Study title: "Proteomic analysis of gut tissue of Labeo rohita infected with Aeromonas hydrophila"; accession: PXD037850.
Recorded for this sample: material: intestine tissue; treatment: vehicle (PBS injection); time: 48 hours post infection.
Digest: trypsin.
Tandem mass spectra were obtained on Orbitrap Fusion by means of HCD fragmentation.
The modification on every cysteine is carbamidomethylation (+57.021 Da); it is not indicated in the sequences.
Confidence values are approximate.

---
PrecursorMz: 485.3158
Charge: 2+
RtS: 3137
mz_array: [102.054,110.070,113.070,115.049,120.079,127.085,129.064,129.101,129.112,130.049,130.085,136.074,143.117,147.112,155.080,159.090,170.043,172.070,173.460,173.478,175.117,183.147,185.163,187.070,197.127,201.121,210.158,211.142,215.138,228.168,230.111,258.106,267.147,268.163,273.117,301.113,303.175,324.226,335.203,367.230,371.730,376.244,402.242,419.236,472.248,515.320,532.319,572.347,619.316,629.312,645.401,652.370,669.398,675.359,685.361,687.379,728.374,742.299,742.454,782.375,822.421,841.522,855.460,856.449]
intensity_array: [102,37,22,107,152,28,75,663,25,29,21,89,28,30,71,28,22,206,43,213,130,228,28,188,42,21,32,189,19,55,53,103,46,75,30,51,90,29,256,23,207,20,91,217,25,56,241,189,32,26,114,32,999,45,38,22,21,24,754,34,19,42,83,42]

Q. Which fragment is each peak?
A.
y1	175.117
y3	419.236
y4	532.319
y5	645.401
y6	742.454
y6^2	371.730
y7	841.522
b2	228.168
b2-H2O	210.158
b2-NH3	211.142
internal-PII	324.226
imm. F	120.079
imm. R	129.112

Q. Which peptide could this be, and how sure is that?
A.
1) KVPIIPFR: very strong, 99%

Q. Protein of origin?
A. Interleukin family protein (ROHU_023479, A0A498MSP0), residues 98 to 105; the same sequence is also encoded elsewhere (other genes: 1).

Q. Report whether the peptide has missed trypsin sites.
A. 1 (after K1).